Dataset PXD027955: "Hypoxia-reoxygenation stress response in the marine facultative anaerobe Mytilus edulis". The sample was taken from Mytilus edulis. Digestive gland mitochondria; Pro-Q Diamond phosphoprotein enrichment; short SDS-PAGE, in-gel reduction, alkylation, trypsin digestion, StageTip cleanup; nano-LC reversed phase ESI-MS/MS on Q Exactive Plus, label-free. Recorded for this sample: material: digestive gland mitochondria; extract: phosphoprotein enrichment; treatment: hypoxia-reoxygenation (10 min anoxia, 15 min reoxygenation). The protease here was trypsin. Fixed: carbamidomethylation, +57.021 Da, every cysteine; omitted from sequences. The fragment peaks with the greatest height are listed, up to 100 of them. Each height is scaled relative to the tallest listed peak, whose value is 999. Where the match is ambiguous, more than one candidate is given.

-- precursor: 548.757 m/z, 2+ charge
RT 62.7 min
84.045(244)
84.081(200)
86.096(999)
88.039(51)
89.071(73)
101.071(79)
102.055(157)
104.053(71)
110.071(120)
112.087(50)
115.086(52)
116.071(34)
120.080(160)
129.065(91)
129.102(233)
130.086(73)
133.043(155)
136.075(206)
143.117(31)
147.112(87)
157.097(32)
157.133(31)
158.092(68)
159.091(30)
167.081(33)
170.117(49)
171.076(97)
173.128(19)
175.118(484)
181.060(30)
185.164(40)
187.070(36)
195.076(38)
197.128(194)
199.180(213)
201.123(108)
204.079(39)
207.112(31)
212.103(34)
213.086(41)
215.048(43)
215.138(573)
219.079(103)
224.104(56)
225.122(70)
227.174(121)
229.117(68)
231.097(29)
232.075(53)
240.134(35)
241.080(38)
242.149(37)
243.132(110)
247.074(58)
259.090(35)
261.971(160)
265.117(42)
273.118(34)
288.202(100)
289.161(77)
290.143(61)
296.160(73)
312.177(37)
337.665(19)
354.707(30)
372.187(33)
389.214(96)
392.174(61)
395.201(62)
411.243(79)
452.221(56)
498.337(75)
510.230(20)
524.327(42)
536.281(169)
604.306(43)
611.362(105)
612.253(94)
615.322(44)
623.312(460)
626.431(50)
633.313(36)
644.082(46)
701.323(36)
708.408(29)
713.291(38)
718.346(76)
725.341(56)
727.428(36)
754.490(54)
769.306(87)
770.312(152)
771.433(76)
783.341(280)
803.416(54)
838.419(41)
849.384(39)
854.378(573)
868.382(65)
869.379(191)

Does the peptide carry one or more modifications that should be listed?
No.

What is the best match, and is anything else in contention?
EIACSFVDR
Reliability: near certain, 99%

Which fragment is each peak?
{"imm(L/I)": 86.096, "a_2": 215.138, "y_7": 854.378, "y_1": 175.118, "y_5": 623.312, "y_6": 783.341, "imm(E-H2O)": 84.045, "y_4": 536.281, "imm(F)": 120.080, "a_1": 102.055, "imm(C(cam))": 133.043, "b_2": 243.132, "y_3": 389.214, "b_3-H2O": 296.160, "b_2-H2O": 225.122, "y_1-NH3": 158.092, "y_6++": 392.174, "y_2": 290.143, "AC internal": 232.075, "imm(D)": 88.039, "imm(R-NH3)": 112.087, "AC-CO internal": 204.079, "y_2-NH3": 273.118, "y_3-NH3": 372.187}